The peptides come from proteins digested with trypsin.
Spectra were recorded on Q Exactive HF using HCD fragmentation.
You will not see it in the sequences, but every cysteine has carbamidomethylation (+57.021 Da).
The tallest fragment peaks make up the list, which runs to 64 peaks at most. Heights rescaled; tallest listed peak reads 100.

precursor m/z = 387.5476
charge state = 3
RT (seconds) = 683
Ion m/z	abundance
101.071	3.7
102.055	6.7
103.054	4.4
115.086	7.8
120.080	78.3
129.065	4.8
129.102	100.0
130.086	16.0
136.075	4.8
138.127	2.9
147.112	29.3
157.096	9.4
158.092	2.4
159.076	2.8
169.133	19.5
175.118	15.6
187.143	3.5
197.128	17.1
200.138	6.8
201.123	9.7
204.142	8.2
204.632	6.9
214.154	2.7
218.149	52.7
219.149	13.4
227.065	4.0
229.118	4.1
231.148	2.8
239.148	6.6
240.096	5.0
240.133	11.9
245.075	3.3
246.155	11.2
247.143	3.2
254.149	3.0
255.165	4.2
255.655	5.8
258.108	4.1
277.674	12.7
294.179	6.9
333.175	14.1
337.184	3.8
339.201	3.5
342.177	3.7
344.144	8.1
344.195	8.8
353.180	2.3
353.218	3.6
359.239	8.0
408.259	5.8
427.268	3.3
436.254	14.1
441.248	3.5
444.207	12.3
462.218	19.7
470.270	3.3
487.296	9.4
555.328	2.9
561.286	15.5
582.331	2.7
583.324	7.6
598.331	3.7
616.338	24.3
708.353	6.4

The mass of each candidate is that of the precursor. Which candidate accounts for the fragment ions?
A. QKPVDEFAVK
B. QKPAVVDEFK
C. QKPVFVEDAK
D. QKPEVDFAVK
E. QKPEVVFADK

Best fit: C
Matches (b and y ions) = 2 for A, 2 for B, 6 for C, 2 for D and 3 for E.

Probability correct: 99%
Labelled peaks:
147.112  y1
218.149  y2
333.175  y3
462.218  y4
561.286  y5
708.353  y6
129.102  y1-H2O
130.086  y1-NH3
200.138  y2-H2O
201.123  y2-NH3
444.207  y4-H2O
239.148  b2-H2O
240.133  b2-NH3
120.080  b2-H2O^2+
337.184  b3-NH3
436.254  b4-NH3
583.324  b5-NH3
101.071  a1
169.133  int(PV-CO)
197.128  int(PV)
219.149  int(VF-CO)
227.065  int(ED-H2O)
229.118  int(VE)
245.075  int(ED)
247.143  int(VF)
344.144  int(VED)
344.195  int(PVF)
102.055  imm E